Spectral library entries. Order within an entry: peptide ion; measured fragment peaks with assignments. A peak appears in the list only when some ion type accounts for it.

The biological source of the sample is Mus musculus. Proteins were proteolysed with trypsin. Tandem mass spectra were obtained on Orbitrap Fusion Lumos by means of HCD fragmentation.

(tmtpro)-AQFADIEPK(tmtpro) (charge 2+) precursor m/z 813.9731
BEGIN PEAKS
	(305.214, 290) <cleaved tag>
	(348.257, 131) <a1>
	(376.252, 341) <b1>
	(451.319, 221) <y1>
	(476.314, 46) <a2>
	(504.310, 273) <b2>
	(548.373, 999) <y2>
	(623.384, 65) <a3>
	(651.382, 190) <b3>
	(659.408, 107) <y3-H2O>
	(677.417, 134) <y3>
	(722.417, 180) <b4>
	(790.503, 132) <y4>
	(837.444, 517) <b5>
	(905.530, 76) <y5>
	(950.527, 161) <b6>
	(1051.580, 66) <a7>
	(1079.568, 338) <b7>
END PEAKS
Posterior probability: 99%

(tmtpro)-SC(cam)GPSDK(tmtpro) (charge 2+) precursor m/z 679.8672
BEGIN PEAKS
	(305.214, 473) <cleaved tag>
	(364.252, 72) <a1>
	(392.247, 355) <b1>
	(451.320, 876) <y1>
	(524.285, 73) <a2>
	(534.269, 73) <b2-H2O>
	(552.276, 273) <b2>
	(566.347, 170) <y2>
	(609.302, 226) <b3>
	(670.861, 226) <parent-H2O^2>
	(750.434, 378) <y4>
	(793.383, 153) <b5>
	(807.455, 471) <y5>
	(908.412, 999) <b6>
	(967.486, 362) <y6>
END PEAKS
Posterior probability: 99%